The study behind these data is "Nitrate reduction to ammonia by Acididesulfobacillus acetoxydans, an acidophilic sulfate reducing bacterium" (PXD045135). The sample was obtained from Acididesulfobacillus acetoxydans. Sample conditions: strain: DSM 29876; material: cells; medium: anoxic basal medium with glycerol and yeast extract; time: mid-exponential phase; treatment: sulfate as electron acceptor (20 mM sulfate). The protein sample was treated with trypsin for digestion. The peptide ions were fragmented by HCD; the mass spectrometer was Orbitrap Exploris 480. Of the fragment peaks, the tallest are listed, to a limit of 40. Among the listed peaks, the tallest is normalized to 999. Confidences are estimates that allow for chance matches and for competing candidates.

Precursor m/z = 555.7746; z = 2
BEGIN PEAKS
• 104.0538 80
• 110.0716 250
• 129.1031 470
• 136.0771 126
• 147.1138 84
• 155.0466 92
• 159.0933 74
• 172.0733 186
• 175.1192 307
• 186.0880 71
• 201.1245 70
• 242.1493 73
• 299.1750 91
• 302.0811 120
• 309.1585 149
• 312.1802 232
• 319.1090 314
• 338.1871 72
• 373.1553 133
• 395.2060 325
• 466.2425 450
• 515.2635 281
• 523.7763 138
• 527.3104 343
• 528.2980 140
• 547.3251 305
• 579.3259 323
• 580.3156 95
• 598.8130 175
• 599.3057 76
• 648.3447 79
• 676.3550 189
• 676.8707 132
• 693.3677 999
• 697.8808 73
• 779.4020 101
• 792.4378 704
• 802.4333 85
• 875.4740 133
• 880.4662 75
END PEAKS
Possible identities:
* GNM(ox)VNLAGYR (0.99)
Mods: oxidation on M3
Calculated monoisotopic mass: 1109.5288 Da
Cleavages seen: 8 of 9
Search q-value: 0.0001
Source protein: Alkyl hydroperoxide reductase subunit C-like protein (DEACI_2632, A0A8S0X5W7)
Stretches of unproven order: G1-N2
Annotated peaks: M immonium 104.0538, Y immonium 136.0771, b2-NH3+ 155.0466, b2+ 172.0733, y1+ 175.1192, LAG internal 242.1493, NLA internal 299.1750, b3-NH3+ 302.0811, b3+ 319.1090, y2+ 338.1871, y3+ 395.2060, y4+ 466.2425, precursor-CH4SO++ 523.7763, y5+ 579.3259, y6+ 693.3677, y7+ 792.4378, y8-CH4SO+ 875.4740